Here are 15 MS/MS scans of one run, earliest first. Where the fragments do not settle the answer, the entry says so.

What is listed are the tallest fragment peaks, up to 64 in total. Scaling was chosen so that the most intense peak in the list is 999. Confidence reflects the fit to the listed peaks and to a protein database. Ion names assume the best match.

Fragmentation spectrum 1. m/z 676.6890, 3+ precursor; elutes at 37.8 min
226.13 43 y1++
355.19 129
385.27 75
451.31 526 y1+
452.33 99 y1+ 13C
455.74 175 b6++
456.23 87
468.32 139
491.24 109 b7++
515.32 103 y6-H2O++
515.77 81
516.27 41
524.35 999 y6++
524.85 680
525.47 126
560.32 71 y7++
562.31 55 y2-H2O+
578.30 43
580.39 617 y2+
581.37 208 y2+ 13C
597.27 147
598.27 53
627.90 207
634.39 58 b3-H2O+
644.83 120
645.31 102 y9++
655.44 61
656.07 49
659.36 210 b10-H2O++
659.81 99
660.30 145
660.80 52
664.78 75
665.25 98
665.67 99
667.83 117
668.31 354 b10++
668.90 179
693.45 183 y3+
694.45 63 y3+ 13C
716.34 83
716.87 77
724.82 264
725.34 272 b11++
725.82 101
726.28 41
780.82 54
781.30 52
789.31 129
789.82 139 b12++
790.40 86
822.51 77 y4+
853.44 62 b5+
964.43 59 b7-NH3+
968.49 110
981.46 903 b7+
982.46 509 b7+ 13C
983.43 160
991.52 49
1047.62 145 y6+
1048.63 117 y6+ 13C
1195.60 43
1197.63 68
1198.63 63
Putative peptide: (tmtpro)-AEM(ox)SNGAPQELEK(tmtpro) 99%
Formula: C73[13C]14H144N18[15N]4O30S | From protein: Zinc finger protein Aiolos (IKZF3, Q9UKT9)

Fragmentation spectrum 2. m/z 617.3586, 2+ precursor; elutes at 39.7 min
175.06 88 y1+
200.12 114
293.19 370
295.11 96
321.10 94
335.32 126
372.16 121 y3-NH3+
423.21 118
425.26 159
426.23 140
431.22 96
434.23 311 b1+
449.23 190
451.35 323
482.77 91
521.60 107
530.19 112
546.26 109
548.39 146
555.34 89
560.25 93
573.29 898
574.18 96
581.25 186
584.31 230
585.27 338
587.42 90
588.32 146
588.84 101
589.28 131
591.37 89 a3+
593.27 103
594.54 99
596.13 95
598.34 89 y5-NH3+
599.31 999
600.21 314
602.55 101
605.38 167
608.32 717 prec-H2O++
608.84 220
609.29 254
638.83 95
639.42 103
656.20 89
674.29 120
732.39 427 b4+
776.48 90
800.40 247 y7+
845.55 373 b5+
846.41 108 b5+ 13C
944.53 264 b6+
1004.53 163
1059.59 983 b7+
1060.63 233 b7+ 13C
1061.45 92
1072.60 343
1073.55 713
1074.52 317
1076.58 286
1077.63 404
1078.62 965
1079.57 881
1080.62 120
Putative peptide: (tmtpro)-EANIIVDR 95%
Formula: C47[13C]7H93N13[15N]2O17 | From protein: Nesprin-2 (SYNE2, Q8WXH0)

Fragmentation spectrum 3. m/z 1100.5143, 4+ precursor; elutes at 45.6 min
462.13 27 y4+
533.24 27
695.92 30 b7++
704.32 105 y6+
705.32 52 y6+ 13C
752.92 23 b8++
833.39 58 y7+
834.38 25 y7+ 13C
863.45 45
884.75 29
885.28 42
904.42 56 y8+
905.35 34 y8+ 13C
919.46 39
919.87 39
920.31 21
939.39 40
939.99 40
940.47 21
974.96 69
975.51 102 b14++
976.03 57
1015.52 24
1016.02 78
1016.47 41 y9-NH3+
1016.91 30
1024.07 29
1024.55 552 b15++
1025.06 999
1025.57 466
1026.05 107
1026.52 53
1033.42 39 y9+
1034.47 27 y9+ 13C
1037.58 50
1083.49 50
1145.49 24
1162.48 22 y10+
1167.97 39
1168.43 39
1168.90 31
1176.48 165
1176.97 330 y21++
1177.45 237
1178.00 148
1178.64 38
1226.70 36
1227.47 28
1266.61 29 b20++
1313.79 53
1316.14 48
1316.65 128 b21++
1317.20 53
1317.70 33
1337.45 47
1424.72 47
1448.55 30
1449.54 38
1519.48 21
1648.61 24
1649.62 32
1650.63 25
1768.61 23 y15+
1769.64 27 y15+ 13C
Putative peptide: (tmtpro)-AK(tmtpro)QEPEVNGGSGDAVPSGNEVSENM(ox)EEEAENQAESR 90%
Formula: C165[13C]14H286N48[15N]4O74S | From protein: Nuclear autoantigenic sperm protein (NASP, P49321)

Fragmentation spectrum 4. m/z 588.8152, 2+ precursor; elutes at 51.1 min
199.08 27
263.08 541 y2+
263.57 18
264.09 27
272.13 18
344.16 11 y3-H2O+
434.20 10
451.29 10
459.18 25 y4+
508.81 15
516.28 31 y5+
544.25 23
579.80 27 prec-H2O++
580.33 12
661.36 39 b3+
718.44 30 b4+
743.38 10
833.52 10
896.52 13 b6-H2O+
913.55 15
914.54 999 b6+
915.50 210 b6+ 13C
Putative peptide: (tmtpro)-QDLGPVPM(ox) 90%
Formula: C45[13C]7H86N10[15N]2O16S | From protein: HLA class II histocompatibility antigen gamma chain (CD74, P04233)

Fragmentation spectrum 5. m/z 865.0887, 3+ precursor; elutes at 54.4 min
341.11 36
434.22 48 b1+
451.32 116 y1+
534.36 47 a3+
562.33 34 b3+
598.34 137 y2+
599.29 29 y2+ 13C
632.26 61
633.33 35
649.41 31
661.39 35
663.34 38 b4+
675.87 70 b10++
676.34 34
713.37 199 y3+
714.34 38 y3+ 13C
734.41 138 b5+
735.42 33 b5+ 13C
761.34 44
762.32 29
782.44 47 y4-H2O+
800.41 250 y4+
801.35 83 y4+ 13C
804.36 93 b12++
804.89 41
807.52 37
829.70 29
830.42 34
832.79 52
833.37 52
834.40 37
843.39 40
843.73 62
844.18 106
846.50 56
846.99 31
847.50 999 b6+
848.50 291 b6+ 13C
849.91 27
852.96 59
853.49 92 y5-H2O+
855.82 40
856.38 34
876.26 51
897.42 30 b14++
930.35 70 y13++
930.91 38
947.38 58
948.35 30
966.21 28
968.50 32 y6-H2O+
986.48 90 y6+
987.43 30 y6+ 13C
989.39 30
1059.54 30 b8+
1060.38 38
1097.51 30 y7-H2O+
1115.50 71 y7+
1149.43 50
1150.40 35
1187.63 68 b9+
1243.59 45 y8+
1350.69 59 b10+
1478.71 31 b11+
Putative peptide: (tmtpro)-EAGTALPDQYQEDASDM(ox)K(tmtpro) 99%
Formula: C97[13C]14H175N23[15N]4O41S | From protein: Suppressor of IKBKE 1 (SIKE1, Q9BRV8)

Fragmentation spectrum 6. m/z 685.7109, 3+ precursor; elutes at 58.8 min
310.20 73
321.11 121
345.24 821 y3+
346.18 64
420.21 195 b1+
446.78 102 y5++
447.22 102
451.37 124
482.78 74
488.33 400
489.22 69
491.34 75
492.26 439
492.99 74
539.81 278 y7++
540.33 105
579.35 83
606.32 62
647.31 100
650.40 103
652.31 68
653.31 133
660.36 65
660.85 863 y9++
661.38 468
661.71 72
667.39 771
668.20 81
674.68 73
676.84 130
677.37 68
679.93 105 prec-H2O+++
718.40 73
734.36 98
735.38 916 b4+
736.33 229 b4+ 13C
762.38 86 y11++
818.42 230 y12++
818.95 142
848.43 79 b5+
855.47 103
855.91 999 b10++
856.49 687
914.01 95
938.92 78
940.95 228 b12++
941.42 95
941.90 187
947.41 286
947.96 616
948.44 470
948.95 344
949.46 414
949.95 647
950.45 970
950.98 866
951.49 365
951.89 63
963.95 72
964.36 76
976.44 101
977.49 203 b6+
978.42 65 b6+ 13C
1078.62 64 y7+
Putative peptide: (tmtpro)-DISDIEGEK(tmtpro)DGIR 99%
Formula: C75[13C]14H149N19[15N]4O31 | From protein: Hexokinase-2 (HK2, P52789)

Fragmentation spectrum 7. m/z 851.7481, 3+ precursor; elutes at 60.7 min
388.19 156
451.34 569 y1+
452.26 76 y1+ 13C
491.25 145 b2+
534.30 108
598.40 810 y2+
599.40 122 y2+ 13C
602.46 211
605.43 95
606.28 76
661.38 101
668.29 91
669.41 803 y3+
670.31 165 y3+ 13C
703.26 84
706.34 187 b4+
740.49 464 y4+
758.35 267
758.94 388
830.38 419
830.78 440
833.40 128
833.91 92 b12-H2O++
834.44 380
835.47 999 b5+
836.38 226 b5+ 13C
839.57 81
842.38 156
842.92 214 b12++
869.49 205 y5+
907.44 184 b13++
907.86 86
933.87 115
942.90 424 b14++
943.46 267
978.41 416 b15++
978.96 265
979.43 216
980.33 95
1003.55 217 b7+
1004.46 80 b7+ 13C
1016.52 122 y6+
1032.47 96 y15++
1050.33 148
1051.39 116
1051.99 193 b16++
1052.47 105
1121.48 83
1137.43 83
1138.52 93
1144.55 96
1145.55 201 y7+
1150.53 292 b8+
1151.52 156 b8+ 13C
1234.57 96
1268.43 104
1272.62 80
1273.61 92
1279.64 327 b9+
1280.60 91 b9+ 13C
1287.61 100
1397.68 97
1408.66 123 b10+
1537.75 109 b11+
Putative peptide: (tmtpro)-SVSQEPAFEEEM(ox)EAAM(ox)K(tmtpro) 99%
Formula: C96[13C]14H175N21[15N]4O39S2 | From protein: Sorting nexin-19 (SNX19, Q92543)

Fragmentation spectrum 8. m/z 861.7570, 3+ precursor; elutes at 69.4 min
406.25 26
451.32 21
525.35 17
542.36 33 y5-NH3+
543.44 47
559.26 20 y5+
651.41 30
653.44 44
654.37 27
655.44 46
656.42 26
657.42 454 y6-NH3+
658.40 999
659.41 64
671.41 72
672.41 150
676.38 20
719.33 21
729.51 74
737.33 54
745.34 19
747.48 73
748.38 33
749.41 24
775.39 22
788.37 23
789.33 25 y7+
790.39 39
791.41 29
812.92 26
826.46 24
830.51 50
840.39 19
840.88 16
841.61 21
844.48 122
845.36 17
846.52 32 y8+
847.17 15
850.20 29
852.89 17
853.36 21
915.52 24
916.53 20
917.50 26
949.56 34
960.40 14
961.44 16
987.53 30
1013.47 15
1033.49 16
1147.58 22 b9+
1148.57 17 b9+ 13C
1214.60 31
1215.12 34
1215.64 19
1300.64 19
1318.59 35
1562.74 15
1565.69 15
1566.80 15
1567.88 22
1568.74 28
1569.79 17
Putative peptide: (tmtpro)-GSALDDAVNPLHENGDDSLSPR 90%
Formula: C101[13C]7H172N30[15N]2O41 | From protein: PHD finger protein 20 (PHF20, Q9BVI0)

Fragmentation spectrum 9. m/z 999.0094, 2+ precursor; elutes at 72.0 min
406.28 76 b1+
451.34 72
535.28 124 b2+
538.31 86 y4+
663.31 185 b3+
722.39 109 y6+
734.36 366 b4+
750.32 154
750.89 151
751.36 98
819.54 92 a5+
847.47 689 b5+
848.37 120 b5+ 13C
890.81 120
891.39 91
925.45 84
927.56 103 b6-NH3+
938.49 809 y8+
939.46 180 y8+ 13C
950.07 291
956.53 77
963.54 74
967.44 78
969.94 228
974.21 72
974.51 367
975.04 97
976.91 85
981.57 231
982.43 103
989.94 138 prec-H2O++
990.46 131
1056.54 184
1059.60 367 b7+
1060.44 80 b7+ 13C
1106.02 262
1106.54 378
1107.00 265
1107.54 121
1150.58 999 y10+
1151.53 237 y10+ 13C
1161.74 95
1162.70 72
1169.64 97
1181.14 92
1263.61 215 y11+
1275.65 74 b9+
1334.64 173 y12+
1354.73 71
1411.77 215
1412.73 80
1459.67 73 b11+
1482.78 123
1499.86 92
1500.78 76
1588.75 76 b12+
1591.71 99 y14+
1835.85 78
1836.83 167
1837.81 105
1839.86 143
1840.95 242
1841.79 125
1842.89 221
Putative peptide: (tmtpro)-TEQALPDSELAEYAR 99%
Formula: C80[13C]7H138N20[15N]2O31 | From protein: Pleckstrin homology domain-containing family H member 3 (PLEKHH3, Q7Z736)

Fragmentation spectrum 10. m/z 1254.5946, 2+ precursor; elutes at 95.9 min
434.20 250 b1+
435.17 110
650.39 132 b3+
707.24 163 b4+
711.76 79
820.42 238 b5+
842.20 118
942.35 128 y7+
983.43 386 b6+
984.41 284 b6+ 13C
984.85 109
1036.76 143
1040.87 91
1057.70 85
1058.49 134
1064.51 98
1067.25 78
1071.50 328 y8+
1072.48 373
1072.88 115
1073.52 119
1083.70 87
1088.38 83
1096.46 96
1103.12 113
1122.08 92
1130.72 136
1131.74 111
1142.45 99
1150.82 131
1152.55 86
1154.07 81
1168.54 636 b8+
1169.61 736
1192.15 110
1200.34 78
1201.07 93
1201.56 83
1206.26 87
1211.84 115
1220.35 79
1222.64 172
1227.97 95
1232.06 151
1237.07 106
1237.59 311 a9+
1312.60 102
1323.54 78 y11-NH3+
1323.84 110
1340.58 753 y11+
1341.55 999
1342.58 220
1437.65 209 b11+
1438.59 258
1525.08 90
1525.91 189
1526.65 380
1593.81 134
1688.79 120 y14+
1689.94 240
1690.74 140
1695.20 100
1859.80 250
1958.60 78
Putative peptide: (tmtpro)-ESEGLYGQPGDETYQDIFR 99%
Formula: C104[13C]7H163N25[15N]2O39 | From protein: Arf-GAP with coiled-coil, ANK repeat and PH domain-containing protein 2 (ACAP2, Q15057)

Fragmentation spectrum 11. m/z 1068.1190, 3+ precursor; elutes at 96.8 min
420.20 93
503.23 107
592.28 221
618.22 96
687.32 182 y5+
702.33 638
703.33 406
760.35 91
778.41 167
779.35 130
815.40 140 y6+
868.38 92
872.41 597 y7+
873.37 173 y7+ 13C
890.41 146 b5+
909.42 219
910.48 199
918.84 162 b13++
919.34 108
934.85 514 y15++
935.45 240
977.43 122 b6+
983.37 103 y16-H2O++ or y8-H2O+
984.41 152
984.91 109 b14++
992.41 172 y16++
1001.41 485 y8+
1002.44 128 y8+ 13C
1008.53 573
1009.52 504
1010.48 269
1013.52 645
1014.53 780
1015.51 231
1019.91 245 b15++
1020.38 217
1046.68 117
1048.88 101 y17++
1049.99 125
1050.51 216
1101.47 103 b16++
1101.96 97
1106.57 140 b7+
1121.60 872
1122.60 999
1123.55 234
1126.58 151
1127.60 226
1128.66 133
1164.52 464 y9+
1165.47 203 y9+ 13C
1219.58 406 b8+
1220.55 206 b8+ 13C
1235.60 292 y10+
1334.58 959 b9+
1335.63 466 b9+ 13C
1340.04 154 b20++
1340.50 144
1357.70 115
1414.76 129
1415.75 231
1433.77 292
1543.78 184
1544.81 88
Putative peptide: (tmtpro)-SGYDYSELDPEM(ox)EMAYEGQYDAYR 70% / (tmtpro)-SGYDYSELDPEMEM(ox)AYEGQYDAYR 20%
The doubt is over which residue is modified.
From protein: A-kinase anchor protein 8-like (AKAP8L, Q9ULX6)

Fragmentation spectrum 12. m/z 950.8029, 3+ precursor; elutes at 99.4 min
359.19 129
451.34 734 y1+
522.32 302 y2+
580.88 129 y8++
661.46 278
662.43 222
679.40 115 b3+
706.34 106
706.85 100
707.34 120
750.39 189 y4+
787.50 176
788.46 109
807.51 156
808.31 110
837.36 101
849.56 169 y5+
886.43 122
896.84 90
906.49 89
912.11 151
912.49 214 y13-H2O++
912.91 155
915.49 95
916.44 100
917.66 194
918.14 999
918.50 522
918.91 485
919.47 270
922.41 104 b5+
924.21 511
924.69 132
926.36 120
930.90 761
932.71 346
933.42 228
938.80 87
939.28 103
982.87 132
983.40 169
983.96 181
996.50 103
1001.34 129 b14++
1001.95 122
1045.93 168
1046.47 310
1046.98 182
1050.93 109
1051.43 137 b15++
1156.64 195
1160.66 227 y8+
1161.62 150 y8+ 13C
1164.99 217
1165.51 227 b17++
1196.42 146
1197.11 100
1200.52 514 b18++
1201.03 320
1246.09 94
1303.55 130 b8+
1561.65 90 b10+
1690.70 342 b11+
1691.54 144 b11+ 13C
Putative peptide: (tmtpro)-NM(ox)IENSM(ox)FEEEPDVVDLAK(tmtpro) 99%
Formula: C110[13C]14H198N24[15N]4O43S2 | From protein: Leucyl-cystinyl aminopeptidase (LNPEP, Q9UIQ6)

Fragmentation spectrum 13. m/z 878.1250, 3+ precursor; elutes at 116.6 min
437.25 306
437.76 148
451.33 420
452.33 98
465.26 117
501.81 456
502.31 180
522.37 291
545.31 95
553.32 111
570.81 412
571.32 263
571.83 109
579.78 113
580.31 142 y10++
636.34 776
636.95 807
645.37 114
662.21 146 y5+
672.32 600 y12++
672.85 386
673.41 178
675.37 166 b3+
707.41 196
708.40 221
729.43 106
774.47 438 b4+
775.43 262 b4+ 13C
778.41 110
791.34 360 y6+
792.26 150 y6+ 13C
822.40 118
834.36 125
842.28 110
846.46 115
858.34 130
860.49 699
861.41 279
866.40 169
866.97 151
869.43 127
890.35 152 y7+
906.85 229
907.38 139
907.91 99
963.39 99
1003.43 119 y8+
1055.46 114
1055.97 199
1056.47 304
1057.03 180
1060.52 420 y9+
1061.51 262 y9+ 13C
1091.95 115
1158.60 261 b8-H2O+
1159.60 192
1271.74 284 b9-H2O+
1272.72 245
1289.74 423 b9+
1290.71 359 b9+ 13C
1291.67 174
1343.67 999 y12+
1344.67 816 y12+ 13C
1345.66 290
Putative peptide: (tmtpro)-QLEVVESSIPSVGLVEENEDR 90%
Formula: C106[13C]7H187N27[15N]2O42 | From protein: Nesprin-1 (SYNE1, Q8NF91)

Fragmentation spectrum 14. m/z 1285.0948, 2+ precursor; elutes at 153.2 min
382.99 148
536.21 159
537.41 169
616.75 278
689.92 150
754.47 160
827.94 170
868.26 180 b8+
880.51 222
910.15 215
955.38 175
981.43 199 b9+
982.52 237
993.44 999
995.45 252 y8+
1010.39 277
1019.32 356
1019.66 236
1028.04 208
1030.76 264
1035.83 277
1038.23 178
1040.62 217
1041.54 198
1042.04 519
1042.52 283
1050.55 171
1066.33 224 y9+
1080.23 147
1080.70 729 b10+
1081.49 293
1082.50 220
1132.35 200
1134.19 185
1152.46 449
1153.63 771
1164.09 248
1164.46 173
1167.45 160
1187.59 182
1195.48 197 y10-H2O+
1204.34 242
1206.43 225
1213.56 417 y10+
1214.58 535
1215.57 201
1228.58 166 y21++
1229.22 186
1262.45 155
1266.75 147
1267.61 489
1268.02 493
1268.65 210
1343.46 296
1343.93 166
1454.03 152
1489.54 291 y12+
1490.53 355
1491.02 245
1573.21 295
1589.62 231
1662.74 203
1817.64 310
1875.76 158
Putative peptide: (ac)-AAVVQQNDLVFEFASNVM(ox)EDER 90%
Formula: C110H169N29O40S | From protein: ETS-related transcription factor Elf-1 (ELF1, P32519)

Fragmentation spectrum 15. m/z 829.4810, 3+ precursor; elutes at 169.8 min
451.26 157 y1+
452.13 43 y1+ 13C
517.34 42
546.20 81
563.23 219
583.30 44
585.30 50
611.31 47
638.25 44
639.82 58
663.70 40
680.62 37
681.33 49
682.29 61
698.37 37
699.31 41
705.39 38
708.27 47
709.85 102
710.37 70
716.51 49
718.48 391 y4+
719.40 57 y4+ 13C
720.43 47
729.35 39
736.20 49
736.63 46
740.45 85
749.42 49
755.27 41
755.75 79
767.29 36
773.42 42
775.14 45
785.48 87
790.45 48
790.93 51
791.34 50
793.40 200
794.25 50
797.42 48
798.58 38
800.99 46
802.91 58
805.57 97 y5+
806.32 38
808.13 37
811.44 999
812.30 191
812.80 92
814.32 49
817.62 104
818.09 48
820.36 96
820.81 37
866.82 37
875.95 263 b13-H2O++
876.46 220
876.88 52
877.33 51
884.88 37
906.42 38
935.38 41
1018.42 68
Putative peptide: (tmtpro)-ILPFQYVLC(cam)AATSPAVK(tmtpro) 90%
Formula: C104[13C]14H190N22[15N]4O29S | From protein: Alpha-globin transcription factor CP2 (TFCP2, Q12800)

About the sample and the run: Species: Homo sapiens. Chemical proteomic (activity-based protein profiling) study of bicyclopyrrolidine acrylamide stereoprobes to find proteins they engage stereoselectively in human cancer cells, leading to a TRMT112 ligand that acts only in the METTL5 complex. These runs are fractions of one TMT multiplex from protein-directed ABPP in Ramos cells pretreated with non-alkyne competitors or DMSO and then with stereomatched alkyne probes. The digesting enzyme was trypsin. Fragmentation | CID. Fragment m/z values are accurate only to about 0.5.